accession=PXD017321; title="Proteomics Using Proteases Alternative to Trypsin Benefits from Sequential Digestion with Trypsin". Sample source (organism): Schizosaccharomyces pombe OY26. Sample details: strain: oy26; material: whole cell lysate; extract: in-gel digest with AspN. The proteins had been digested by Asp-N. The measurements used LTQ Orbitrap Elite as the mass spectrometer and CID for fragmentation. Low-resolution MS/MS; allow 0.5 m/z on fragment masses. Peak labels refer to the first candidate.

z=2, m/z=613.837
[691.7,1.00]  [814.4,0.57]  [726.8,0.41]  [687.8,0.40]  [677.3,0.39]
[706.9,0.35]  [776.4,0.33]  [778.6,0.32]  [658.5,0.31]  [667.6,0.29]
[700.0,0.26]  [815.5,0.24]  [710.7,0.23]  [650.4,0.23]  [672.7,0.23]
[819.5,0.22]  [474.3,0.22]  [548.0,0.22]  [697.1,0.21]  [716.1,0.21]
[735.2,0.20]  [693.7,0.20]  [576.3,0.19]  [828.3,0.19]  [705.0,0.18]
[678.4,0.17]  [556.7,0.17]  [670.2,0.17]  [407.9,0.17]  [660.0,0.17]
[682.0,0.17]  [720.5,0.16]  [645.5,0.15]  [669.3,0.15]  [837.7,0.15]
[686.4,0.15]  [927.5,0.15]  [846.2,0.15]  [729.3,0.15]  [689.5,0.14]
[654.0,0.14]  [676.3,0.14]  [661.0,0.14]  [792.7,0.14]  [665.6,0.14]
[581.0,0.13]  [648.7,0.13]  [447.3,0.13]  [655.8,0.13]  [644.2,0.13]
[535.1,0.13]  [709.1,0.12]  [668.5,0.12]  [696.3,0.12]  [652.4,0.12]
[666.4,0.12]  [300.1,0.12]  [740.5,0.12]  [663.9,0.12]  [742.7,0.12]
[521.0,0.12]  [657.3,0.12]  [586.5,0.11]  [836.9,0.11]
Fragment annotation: y6 (677.3) | y7 (814.4) | y8 (927.5) | b3 (300.1) | b7 (819.5) | y6 iso1 (678.4) | y7 iso1 (815.5)
ID: DALIHRIQFGG - 0.99
Chemical formula: C55H87N17O15
Calculated mass: 1225.6568 Da
Cleavages seen: 4 of 10
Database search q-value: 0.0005
Protein match: Malate dehydrogenase, mitochondrial (MDH1, Q9Y7R8)
Species: Schizosaccharomyces pombe
Measured neutral mass: 1225.659 Da
Order not fixed by the main ion series: D1-L3, R6-I7, Q8-G11